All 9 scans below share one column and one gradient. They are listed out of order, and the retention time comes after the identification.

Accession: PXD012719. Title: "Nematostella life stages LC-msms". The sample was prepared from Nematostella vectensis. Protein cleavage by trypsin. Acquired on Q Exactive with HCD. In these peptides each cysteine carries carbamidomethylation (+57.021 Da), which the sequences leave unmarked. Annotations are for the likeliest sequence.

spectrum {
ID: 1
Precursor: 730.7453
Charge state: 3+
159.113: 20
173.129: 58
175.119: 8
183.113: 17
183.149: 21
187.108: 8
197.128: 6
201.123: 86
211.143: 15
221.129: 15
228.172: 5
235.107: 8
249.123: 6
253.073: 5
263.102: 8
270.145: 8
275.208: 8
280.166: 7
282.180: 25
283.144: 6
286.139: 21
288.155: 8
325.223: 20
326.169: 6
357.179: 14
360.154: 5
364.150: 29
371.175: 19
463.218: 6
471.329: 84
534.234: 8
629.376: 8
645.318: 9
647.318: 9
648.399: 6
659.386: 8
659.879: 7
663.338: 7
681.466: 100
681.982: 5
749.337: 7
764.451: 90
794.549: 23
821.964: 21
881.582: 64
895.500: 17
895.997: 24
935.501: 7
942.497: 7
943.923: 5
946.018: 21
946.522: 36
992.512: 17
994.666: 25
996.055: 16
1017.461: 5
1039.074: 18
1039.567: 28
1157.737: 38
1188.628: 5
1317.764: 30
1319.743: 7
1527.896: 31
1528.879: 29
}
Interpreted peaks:
275.21	y2 +KK
471.33	y4 +PV
681.47	y6 +PL
794.55	y7 +L
881.58	y8 +S
994.67	y9 +L
1157.74	y10 +Y
1317.76	y11 +C
659.39	y11(2+)
1527.90	y13 +PL
764.45	y13(2+)
821.96	y14(2+) +D
895.50	y15(2+) +F
946.02	y16(2+) +T
1039.07	y18(2+) +SV
201.12	b2 +IS
663.34	b6
183.11	b2-H2O
282.18	b3-H2O
645.32	b6-H2O
173.13	a2
159.11	SV-CO internal
183.15	PL-CO internal
187.11	SV internal
197.13	PV internal
211.14	PL internal
221.13	TF-CO internal
228.17	VK internal
235.11	FD-CO internal
249.12	TF internal
263.10	FD internal
270.15	SVT-H2O internal
288.16	SVT internal
325.22	PVK internal
326.17	DPL internal
360.15	FDP internal
364.15	TFD internal
371.18	PLC internal
463.22	VTFD internal
647.32	PLCYL internal
896.00	y15(2+) M+1
946.52	y16(2+) M+1
1039.57	y18(2+) M+1
Candidate: ISVTFDPLCYLSLPLPVKK 0.99
Recorded at 138.3 min

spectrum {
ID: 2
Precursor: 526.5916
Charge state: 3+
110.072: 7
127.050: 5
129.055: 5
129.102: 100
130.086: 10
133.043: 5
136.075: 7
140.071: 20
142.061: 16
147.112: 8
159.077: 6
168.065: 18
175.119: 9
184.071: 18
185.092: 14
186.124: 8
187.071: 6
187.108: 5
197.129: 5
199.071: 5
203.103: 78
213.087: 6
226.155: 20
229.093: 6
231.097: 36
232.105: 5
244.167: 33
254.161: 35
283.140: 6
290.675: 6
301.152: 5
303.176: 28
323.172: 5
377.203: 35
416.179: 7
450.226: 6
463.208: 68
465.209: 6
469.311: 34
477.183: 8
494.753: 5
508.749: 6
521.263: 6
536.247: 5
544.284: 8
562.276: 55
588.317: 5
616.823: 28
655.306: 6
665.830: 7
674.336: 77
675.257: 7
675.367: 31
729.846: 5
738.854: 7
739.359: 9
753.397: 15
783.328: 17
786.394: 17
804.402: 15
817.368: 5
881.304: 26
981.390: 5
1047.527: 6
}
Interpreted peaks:
175.12	y1 +R
303.18	y3 +GA
463.21	y4 +C
232.11	y4(2+)
562.28	y5 +V
675.37	y6 +I
804.40	y7 +E
1047.53	y9 +DK
588.32	y10(2+) +K
616.82	y11(2+) +G
674.34	y12(2+) +D
738.85	y13(2+) +E
231.10	b2 +TE
508.75	b9(2+)
786.39	y7-H2O
665.83	y12-NH3(2+)
729.85	y13-H2O(2+)
213.09	b2-H2O
203.10	a2
186.12	GK internal
301.15	DGK internal
416.18	DGKD internal
133.04	Imm-C(cam)
739.36	y13(2+) M+1
Candidate: TEDGKDKEIVCGAR 0.99
Recorded at 45.7 min

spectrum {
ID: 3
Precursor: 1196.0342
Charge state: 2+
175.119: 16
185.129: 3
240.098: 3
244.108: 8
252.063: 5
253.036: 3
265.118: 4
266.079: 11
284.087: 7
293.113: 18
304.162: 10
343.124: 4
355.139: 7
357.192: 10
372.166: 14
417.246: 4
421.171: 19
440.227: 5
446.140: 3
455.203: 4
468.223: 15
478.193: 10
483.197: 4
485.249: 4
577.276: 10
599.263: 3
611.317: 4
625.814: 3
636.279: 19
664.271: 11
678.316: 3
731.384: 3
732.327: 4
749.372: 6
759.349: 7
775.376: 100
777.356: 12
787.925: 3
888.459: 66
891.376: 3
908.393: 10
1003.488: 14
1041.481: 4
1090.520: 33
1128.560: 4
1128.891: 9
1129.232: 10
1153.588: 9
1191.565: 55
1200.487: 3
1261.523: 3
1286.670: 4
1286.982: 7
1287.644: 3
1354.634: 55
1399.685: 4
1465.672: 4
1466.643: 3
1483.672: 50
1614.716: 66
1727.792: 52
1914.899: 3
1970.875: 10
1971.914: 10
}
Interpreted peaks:
175.12	y1 +R
304.16	y2 +E
417.25	y3 +I
577.28	y4 +C
775.38	y6 +PT
888.46	y7 +L
1003.49	y8 +D
1090.52	y9 +S
1191.57	y10 +T
1354.63	y11 +Y
1483.67	y12 +E
1614.72	y13 +M
1727.79	y14 +L
293.11	b2 +YE
421.17	b3 +Q
478.19	b4 +G
664.27	b5 +W
777.36	b6 +L
908.39	b7 +M
1465.67	y12-H2O
1466.64	y12-NH3
759.35	b6-H2O
891.38	b7-NH3
265.12	a2
636.28	a5
244.11	GW internal
357.19	GWL internal
372.17	QGW internal
485.25	QGWL internal
Candidate: YEQGWLMEYTSDLPTCIER 0.99
Recorded at 125.2 min

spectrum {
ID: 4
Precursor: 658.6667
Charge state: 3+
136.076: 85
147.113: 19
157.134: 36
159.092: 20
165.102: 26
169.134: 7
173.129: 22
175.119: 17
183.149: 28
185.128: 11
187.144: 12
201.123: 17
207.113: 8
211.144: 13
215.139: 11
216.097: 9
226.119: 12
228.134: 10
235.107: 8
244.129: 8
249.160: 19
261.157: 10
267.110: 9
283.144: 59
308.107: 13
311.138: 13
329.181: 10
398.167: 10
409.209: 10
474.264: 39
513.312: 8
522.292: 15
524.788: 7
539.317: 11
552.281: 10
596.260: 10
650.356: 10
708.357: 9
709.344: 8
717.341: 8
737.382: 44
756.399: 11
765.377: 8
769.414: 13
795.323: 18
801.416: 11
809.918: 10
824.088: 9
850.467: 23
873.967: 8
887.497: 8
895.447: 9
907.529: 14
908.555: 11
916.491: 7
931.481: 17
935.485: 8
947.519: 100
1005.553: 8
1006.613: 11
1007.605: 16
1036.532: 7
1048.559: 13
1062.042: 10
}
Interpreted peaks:
147.11	y1 +K
409.21	y3 +FD
522.29	y4 +L
650.36	y5 +Q
737.38	y6 +S
850.47	y7 +L
947.52	y8 +P
474.26	y8(2+)
1048.56	y9 +T
524.79	y9(2+)
311.14	b2 +FY
244.13	y2-H2O
283.14	a2
173.13	SL-CO internal
183.15	PL-CO internal
187.14	LT-CO internal
201.12	SL internal
211.14	PL internal
215.14	LT internal
216.10	SQ internal
329.18	LSQ internal
539.32	PLSQL internal
136.08	Imm-Y
Candidate: FYGGETASLTPLSQLFDK 0.99
Recorded at 126.0 min

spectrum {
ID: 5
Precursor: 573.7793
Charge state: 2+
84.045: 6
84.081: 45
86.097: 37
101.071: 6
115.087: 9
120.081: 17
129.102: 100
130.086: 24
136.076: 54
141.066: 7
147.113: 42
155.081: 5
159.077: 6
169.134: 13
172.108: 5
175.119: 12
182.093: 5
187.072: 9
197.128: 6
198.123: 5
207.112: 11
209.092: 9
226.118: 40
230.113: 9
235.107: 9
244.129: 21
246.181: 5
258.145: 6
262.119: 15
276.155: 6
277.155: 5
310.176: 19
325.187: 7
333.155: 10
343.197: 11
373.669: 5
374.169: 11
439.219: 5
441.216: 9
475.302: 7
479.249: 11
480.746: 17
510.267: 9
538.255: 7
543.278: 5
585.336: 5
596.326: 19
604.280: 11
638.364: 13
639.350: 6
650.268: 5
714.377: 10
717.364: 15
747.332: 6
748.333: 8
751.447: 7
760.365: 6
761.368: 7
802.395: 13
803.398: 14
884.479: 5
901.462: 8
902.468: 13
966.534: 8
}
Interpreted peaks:
147.11	y1 +K
310.18	y2 +Y
441.22	y3 +M
604.28	y4 +Y
717.36	y5 +L
480.75	y7(2+) +DK
538.26	y8(2+) +D
187.07	b2 +AD
543.28	b5 +DKL
129.10	y1-H2O
130.09	y1-NH3
159.08	a2
84.08	Imm-K-NH3
86.10	Imm-L/I
136.08	Imm-Y
Candidate: ADDKLYMYK 0.99
Another precursor seems to contribute: QAITNPQNTLYATKR, 3+, precursor 573.64. Ions: y1 175.12, y4 475.30, y5 638.36, y6 751.45, y8 966.53
Recorded at 53.0 min

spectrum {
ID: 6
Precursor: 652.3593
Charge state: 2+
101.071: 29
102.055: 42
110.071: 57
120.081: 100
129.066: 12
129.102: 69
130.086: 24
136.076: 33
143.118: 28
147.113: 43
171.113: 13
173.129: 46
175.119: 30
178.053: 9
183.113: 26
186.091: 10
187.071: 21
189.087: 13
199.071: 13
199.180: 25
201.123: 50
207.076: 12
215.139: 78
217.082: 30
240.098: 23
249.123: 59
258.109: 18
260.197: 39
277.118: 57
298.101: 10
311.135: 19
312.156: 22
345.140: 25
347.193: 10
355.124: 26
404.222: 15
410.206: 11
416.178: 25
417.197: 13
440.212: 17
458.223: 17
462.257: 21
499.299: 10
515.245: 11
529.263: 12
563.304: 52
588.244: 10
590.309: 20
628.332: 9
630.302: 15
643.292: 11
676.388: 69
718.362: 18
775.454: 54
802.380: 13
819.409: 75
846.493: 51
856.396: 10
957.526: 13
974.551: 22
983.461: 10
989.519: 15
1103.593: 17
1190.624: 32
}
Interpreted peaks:
147.11	y1 +K
260.20	y2 +I
462.26	y4 +SD
563.30	y5 +T
676.39	y6 +I
775.45	y7 +V
846.49	y8 +A
974.55	y9 +Q
1103.59	y10 +E
1190.62	y11 +S
201.12	b2 +IS
458.22	b4 +EQ
529.26	b5 +A
628.33	b6 +V
129.10	y1-H2O
130.09	y1-NH3
957.53	y9-NH3
183.11	b2-H2O
312.16	b3-H2O
440.21	b4-H2O
173.13	a2
345.14	SEQ internal
416.18	SEQA internal
417.20	ITSD internal
101.07	Imm-Q
102.06	Imm-E
Candidate: ISEQAVITSDIK 0.99
Recorded at 69.9 min

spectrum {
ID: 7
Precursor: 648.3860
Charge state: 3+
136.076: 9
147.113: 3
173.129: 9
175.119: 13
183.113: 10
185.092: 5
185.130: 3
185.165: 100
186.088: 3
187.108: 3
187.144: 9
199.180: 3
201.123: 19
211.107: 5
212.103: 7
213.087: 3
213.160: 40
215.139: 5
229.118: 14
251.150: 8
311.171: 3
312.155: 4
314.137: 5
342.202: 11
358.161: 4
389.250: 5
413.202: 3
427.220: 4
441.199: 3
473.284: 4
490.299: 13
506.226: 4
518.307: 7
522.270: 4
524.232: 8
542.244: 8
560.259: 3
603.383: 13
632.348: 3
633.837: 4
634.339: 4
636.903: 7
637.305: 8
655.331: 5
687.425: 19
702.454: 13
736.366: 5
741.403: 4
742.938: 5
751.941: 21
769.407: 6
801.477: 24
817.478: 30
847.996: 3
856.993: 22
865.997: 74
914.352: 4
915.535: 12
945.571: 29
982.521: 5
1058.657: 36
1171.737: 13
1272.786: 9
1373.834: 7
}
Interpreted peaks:
175.12	y1 +R
389.25	y3 +TL
490.30	y4 +T
603.38	y5 +I
702.45	y6 +V
817.48	y7 +D
945.57	y8 +K
473.28	y8(2+)
1058.66	y9 +L
1171.74	y10 +I
1272.79	y11 +T
636.90	y11(2+)
1373.83	y12 +T
687.43	y12(2+)
751.94	y13(2+) +E
801.48	y14(2+) +V
866.00	y15(2+) +E
915.54	y16(2+) +V
213.16	b2 +LV
342.20	b3 +E
742.94	y13-H2O(2+)
856.99	y15-H2O(2+)
185.17	a2
187.14	TI-CO internal
201.12	VE-CO internal
211.11	VE-H2O internal
215.14	TI internal
229.12	VE internal
358.16	EVE internal
Candidate: LVEVETTILKDVITTLR 0.99
Recorded at 132.8 min

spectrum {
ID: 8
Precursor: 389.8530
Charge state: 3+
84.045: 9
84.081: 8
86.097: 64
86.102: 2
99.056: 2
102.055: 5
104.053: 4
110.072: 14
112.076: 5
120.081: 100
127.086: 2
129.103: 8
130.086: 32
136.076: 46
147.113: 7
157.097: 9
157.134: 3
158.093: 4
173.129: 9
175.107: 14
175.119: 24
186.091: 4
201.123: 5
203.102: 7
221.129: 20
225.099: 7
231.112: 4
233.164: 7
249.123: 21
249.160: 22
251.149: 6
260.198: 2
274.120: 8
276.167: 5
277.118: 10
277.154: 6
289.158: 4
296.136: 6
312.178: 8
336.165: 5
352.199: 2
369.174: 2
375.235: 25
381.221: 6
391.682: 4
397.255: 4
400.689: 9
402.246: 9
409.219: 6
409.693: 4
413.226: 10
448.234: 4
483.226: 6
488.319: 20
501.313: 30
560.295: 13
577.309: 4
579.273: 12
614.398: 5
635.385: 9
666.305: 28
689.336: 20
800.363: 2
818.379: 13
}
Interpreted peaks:
175.12	y1 +R
312.18	y2 +H
413.23	y3 +T
560.30	y4 +F
689.34	y5 +E
818.38	y6 +E
409.69	y6(2+)
483.23	y7(2+) +F
203.10	b2 +TT
158.09	y1-NH3
336.17	y5-H2O(2+)
800.36	y6-H2O
400.69	y6-H2O(2+)
175.11	a2
84.05	Imm-E-H2O
102.06	Imm-E
110.07	Imm-H
120.08	Imm-F
Candidate: TTFEEFTHR 0.99
Recorded at 56.9 min

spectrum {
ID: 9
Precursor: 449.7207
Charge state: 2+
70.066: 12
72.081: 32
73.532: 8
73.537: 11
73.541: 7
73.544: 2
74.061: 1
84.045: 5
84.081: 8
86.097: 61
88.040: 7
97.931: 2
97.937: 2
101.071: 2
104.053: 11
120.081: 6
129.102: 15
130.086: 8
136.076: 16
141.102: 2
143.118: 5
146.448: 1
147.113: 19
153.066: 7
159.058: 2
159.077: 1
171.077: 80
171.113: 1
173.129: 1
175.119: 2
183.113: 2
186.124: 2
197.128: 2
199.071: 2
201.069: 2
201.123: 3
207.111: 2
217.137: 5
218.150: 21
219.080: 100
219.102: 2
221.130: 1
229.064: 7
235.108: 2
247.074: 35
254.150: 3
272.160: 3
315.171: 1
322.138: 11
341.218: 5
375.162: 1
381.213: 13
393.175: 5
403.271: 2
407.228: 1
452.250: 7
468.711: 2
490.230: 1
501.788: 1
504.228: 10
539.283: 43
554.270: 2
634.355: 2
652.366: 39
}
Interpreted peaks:
147.11	y1 +K
218.15	y2 +A
381.21	y3 +Y
452.25	y4 +A
539.28	y5 +S
652.37	y6 +L
247.07	b2 +DM
129.10	y1-H2O
130.09	y1-NH3
201.12	y2-NH3
634.36	y6-H2O
229.06	b2-H2O
88.04	a1
219.08	a2
159.08	SA internal
207.11	AY-CO internal
235.11	AY internal
254.15	LSA-H2O internal
272.16	LSA internal
322.14	SAY internal
393.18	SAYA internal
84.08	Imm-K-NH3
86.10	Imm-L/I
104.05	Imm-M
136.08	Imm-Y
Candidate: DMLSAYAK 0.99
Recorded at 70.4 min